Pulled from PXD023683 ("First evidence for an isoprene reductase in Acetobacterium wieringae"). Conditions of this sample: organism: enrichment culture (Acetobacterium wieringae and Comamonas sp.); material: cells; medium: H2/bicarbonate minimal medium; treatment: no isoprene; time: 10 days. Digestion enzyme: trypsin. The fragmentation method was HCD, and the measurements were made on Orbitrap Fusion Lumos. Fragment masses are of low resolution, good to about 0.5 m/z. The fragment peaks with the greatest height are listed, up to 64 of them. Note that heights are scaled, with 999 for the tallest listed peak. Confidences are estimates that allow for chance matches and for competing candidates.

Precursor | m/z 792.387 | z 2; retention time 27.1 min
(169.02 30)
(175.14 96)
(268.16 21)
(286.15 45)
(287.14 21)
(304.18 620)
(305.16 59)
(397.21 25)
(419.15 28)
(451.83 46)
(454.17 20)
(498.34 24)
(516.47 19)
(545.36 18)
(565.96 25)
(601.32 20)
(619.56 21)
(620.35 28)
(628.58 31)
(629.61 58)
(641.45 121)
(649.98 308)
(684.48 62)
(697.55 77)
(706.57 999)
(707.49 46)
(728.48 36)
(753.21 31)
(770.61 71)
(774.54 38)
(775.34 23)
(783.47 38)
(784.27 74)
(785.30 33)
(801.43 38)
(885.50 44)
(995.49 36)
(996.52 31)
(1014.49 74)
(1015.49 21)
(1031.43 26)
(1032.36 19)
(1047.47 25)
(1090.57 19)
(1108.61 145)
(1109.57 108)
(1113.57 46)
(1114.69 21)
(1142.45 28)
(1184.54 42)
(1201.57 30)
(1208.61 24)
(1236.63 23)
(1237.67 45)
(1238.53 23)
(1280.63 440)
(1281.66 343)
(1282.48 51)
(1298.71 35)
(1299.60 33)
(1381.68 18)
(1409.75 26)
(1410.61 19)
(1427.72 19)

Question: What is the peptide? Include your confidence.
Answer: GDLPAVETPREDER (confidence 0.99)

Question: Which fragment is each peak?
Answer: 175.14 (y1) | 304.18 (y2) | 419.15 (y3) | 801.43 (y6) | 451.83 (y7(2+)) | 1031.43 (y8) | 565.96 (y9(2+)) | 1201.57 (y10) | 601.32 (y10(2+)) | 1298.71 (y11) | 649.98 (y11(2+)) | 706.57 (y12(2+)) | 454.17 (b5) | 1280.63 (b12) | 1409.75 (b13) | 885.50 (y7-NH3) | 1014.49 (y8-NH3) | 1113.57 (y9-NH3) | 1184.54 (y10-NH3) | 268.16 (b3-H2O) | 1015.49 (y8-NH3 13C) | 1032.36 (y8 13C) | 1114.69 (y9-NH3 13C) | 1281.66 (b12 13C) | 1299.60 (y11 13C) | 1410.61 (b13 13C)

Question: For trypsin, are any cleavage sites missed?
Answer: The count is 1, after R10.

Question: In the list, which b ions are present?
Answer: b5, b12 and b13.

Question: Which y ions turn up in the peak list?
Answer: y1, y2, y3, y6, y7, y8, y9, y10, y11 and y12.